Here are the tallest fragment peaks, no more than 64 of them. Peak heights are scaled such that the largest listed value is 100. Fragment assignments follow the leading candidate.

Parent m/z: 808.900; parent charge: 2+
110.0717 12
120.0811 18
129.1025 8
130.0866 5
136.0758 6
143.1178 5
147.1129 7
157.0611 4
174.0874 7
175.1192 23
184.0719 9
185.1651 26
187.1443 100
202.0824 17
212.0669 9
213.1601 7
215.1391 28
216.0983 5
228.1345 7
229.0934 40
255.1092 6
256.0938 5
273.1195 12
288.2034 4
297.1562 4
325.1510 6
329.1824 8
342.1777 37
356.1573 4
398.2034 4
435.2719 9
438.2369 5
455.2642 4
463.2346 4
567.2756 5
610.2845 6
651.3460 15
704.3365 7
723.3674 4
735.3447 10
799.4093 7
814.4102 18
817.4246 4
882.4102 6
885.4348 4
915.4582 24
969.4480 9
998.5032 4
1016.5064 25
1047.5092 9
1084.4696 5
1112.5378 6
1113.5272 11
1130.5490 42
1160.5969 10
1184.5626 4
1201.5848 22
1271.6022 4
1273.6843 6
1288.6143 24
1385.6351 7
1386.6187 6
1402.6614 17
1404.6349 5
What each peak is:
- y1, 175.1192
- y2, 288.2034
- y3, 435.2719
- y5, 651.3460
- y6, 814.4102
- y7, 915.4582
- y8, 1016.5064
- y9, 1130.5490
- y10, 1201.5848
- y11, 1288.6143
- y12, 1402.6614
- b2, 215.1391
- b3, 329.1824
- y8-H2O, 998.5032
- y9-H2O, 1112.5378
- y9-NH3, 1113.5272
- y10-NH3, 1184.5626
- y11-NH3, 1271.6022
- y12-NH3, 1385.6351
- b4-H2O, 398.2034
- a2, 187.1443
- int. NS-CO, 174.0874
- int. NS-H2O, 184.0719
- int. NS, 202.0824
- int. NT, 216.0983
- int. IN, 228.1345
- int. NSA-H2O, 255.1092
- int. NSA, 273.1195
- imm F, 120.0811
- imm Y, 136.0758
ID: TINSANTTYSEFLR (0.99)
PTMs: none
Formula: C70H109N19O25
Calculated mass: 1615.7842 Da
Cleavages seen: 11 of 13
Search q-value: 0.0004
Neutral mass: 1615.785 Da
Residues whose order the peaks leave open: T1-I2, S10-E11

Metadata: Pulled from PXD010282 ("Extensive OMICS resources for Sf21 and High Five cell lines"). The study's record names Spodoptera frugiperda and Trichoplusia ni. Recorded for this sample: strain: Sf21; material: cells; extract: tryptic peptides, high pH reversed-phase prefractionated; method: MaxQuant Andromeda peak list, HCD FTMS. The protease here was trypsin. Note that fragments of known charge are reported as if singly charged.